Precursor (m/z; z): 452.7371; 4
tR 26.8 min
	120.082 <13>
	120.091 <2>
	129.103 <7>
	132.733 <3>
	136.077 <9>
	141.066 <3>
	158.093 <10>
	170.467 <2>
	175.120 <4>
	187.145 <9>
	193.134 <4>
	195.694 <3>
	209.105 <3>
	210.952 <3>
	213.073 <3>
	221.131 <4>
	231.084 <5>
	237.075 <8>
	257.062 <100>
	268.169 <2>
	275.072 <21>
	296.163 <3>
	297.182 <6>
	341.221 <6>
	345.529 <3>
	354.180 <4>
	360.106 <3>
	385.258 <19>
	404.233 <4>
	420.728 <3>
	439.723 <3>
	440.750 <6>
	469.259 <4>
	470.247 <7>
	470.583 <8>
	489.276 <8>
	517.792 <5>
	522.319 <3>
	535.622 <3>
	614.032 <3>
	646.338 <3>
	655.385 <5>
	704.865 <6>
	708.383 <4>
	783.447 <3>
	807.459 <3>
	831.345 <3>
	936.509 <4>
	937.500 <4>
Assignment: NATLTNEKEVDAHPIR - leaning; else NATLTNEKEVDAHPLR - doubtful
The I/L forms fit the peaks equally well.
Observed mass: 1806.919 Da
Assignments (best match):
	120.082 <13> <unknown>
	120.091 <2> <unknown>
	129.103 <7> <unknown>
	132.733 <3> <unknown>
	136.077 <9> <unknown>
	141.066 <3> <unknown>
	158.093 <10> <a2>
	170.467 <2> <unknown>
	175.120 <4> <y1>
	187.145 <9> <unknown>
	193.134 <4> <y3++>
	195.694 <3> <unknown>
	209.105 <3> <unknown>
	210.952 <3> <unknown>
	213.073 <3> <unknown>
	221.131 <4> <unknown>
	231.084 <5> <unknown>
	237.075 <8> <unknown>
	257.062 <100> <unknown>
	268.169 <2> <unknown>
	275.072 <21> <unknown>
	296.163 <3> <unknown>
	297.182 <6> <y5++>
	341.221 <6> <unknown>
	345.529 <3> <unknown>
	354.180 <4> <unknown>
	360.106 <3> <unknown>
	385.258 <19> <y3>
	404.233 <4> <y7++>
	420.728 <3> <unknown>
	439.723 <3> <unknown>
	440.750 <6> <unknown>
	469.259 <4> <unknown>
	470.247 <7> <y12+++>
	470.583 <8> <y12+++ iso1>
	489.276 <8> <unknown>
	517.792 <5> <unknown>
	522.319 <3> <y4>
	535.622 <3> <unknown>
	614.032 <3> <unknown>
	646.338 <3> <unknown>
	655.385 <5> <unknown>
	704.865 <6> <y12++>
	708.383 <4> <y6>
	783.447 <3> <unknown>
	807.459 <3> <y7>
	831.345 <3> <unknown>
	936.509 <4> <y8>
	937.500 <4> <unknown>

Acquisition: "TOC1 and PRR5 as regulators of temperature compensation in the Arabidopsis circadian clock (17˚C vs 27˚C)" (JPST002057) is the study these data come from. Source organism: Arabidopsis thaliana. The protease here was trypsin. The instrument in this experiment was Orbitrap Exploris 480; ions were fragmented by HCD.